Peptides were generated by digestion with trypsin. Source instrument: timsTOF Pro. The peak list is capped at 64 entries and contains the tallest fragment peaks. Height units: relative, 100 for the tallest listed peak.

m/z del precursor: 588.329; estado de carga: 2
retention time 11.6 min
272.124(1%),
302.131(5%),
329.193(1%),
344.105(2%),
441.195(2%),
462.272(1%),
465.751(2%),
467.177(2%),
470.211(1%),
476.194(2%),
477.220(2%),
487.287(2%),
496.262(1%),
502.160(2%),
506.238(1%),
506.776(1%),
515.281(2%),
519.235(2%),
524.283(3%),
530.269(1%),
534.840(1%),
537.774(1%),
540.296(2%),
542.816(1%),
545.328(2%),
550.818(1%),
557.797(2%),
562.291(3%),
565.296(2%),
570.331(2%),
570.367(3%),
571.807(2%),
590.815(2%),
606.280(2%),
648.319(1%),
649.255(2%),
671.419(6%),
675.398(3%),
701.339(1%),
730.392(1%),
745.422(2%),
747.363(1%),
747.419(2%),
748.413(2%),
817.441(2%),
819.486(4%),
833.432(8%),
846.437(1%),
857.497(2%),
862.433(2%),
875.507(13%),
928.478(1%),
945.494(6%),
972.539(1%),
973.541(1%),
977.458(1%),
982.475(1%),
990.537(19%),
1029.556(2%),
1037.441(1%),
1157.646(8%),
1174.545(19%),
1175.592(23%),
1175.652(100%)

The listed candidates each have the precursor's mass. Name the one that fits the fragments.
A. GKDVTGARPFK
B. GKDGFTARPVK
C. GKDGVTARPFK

The answer is B. Matching b and y ions: 5 for A, 9 for B and 4 for C.

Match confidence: very high
Fragment ions:
329.193 → int(TAR)
465.751 → b9++
515.281 → b10++
550.818 → y10-H2O++
570.367 → y5
606.280 → b6
671.419 → y6
833.432 → b8
857.497 → y8-H2O
875.507 → y8
972.539 → y9-H2O
973.541 → y9-H2O M+1
990.537 → y9
1029.556 → b10
1175.652 → parent